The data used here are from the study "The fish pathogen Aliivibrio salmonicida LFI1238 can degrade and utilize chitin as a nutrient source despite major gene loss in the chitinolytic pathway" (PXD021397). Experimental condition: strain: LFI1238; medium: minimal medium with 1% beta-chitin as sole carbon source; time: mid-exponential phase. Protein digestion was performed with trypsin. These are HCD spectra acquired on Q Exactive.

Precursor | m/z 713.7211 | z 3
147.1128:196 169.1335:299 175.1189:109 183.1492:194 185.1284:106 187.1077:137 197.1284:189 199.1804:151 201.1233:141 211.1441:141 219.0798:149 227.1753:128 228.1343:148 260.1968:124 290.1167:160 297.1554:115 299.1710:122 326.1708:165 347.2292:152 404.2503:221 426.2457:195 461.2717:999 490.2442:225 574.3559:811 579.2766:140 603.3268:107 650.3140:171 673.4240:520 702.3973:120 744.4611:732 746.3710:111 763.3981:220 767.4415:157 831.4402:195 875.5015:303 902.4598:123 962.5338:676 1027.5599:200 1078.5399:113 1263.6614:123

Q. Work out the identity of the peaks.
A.
147.1128	y1
185.1284	internal LA
187.1077	internal VS
199.1804	internal LL-CO
201.1233	internal LS
219.0798	internal SM
227.1753	internal LL
260.1968	y2
290.1167	internal SMA
299.1710	internal NLA
347.2292	y3
404.2503	y4
461.2717	y5
574.3559	y6
579.2766	b5
650.3140	b6
673.4240	y7
744.4611	y8
746.3710	b7-NH3
763.3981	b7
875.5015	y9
962.5338	y10
1078.5399	b10
1263.6614	y13

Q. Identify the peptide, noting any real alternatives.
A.
1) YSTNLALLSDVSMAVLGGSLK	near certain, 99%
Looks chimeric with: QVDILGEFPLPVEVIPM(ox)AR, charge 3, m/z 713.72; its peaks: y1 175.1189, b2 228.1343, y4 490.2442, y5 603.3268, y6 702.3973, y7 831.4402, b8 902.4598, y9 1027.5599